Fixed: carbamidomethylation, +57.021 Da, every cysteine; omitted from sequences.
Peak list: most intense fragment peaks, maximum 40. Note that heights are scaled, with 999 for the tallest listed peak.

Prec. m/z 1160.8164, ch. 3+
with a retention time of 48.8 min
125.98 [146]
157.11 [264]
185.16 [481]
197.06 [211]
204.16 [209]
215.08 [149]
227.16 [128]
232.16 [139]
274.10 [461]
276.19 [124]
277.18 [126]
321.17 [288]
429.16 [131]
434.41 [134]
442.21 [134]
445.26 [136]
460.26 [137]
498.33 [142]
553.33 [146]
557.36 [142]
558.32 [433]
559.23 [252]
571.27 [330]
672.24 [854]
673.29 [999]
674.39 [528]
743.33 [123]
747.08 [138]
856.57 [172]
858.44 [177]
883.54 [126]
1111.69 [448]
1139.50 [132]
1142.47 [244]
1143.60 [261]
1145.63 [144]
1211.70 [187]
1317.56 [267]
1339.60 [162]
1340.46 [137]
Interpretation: IALESEGRPEEQMESDN[+0.9840]CSGGDDDWTHLSSK (65%); IALESEGRPEEQ[+0.9840]MESDNCSGGDDDWTHLSSK (10%); none of these (25%)
Same sequence; the site is what is uncertain.
Precursor neutral mass: 3479.427 Da
Interpreted peaks (first sequence): 157.11 [a2], 185.16 [b2], 321.17 [y3], 553.33 [y5-H2O], 571.27 [y5], 672.24 [y6], 856.57 [b8], 858.44 [y7], 1139.50 [b21++], 1211.70 [b11], 1317.56 [y12], 1339.60 [b12], 1340.46 [b12 M+1]

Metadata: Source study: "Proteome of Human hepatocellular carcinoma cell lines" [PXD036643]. The sample originates from Homo sapiens. Proteomic profiling of nine commonly used hepatocellular carcinoma cell lines, with each cell line's digest fractionated by high-pH reversed-phase chromatography into six fractions and analysed by data-dependent LC-MS/MS. The aim is a proteome overview of the cell lines and a spectral library for DIA quantification. The runs here are the six fractions of one replicate of the HCCLM3 cell line. Conditions of this sample: run type: fraction series; strain: HCCLM3; material: cultured cells; health: hepatocellular carcinoma; medium: DMEM with 10% fetal bovine serum; extract: whole-cell lysate tryptic peptides, high-pH reversed-phase fractionated; fraction: 1. Protein cleavage by trypsin. Measured on Q Exactive HF (HCD). Fragment m/z values are accurate only to about 0.5.